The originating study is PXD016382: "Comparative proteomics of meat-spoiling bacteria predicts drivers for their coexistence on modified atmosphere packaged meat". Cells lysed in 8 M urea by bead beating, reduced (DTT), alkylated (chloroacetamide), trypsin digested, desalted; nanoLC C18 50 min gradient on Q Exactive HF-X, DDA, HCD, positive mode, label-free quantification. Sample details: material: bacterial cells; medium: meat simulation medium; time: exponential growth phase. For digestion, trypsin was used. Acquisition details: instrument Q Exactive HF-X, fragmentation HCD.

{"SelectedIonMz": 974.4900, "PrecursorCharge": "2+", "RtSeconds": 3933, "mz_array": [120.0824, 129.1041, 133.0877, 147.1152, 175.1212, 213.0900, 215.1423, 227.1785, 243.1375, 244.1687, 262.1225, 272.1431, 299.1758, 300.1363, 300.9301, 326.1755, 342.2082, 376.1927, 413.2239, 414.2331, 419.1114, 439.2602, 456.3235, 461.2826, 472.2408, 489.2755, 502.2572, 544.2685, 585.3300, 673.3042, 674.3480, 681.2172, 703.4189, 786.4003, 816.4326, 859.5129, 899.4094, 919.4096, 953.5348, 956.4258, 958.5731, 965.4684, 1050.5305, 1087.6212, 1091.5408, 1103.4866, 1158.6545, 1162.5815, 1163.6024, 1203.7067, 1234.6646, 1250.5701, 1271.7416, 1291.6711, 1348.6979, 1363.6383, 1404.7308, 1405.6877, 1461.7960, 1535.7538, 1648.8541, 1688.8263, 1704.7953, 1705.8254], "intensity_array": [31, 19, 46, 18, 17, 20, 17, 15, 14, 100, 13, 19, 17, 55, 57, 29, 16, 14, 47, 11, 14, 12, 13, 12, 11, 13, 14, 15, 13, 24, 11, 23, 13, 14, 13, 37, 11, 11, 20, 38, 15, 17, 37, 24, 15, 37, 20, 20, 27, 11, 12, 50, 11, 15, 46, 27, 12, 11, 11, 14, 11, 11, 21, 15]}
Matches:
* (+26)-SWLMELAEEQFAKDPK - medium, 65%
* something unlisted - very low, 35%
Observed mass: 1946.965 Da
What each peak is:
ion	m/z
imm(F)	120.0824
y1-H2O	129.1041
y1	147.1152
y2	244.1687
a2	272.1431
b2	300.1363
b3	413.2239
b4	544.2685
b5	673.3042
b6	786.4003
y7-NH3	816.4326
p-H2O++	965.4684
y9	1091.5408
y10	1162.5815
y12	1404.7308
y13	1535.7538
y14	1648.8541
b14	1704.7953